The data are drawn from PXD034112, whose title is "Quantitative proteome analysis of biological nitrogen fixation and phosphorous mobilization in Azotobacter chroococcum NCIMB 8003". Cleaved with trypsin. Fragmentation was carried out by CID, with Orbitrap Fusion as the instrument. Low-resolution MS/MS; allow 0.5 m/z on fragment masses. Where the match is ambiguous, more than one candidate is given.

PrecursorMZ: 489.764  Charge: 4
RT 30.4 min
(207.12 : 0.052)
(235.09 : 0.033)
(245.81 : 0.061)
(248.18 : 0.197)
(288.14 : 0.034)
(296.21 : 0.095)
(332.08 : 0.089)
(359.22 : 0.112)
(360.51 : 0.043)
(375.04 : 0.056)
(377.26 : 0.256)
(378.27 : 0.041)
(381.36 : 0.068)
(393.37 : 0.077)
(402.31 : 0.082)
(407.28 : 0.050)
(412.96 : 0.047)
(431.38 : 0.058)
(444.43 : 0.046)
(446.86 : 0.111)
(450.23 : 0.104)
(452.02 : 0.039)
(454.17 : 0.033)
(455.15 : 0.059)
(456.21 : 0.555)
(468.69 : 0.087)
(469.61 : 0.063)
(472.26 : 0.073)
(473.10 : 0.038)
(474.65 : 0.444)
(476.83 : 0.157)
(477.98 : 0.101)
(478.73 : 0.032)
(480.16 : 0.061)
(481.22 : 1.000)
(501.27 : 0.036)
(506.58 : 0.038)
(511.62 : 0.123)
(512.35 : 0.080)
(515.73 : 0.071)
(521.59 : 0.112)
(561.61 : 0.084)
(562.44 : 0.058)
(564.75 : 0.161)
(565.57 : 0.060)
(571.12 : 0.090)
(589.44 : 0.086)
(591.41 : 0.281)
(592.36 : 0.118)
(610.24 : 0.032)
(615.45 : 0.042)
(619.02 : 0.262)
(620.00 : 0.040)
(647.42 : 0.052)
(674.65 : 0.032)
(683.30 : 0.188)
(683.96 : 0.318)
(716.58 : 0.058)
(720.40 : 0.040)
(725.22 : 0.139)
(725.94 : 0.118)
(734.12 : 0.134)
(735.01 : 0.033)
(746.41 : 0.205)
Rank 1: VKQYKNPYTNETIETK
Match probability: 99%
Not ruled out: -
PTMs: none; Theoretical neutral mass: 1955.0000 Da; Bonds covered: 7 of 15; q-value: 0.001; Precursor neutral mass: 1955.027 Da
Peak assignments: 248.18 [y2]; 296.21 [y5(2+)]; 359.22 [y3-18]; 377.26 [y3]; 378.27 [y3+i]; 456.21 [b11(3+)]; 468.69 [y8(2+)]; 511.62 [b8(2+)]; 591.41 [y5]; 592.36 [y5+i]; 619.02 [b10(2+)]; 647.42 [b5]; 683.30 [b11(2+)]; 720.40 [y6]; 734.12 [b12(2+)]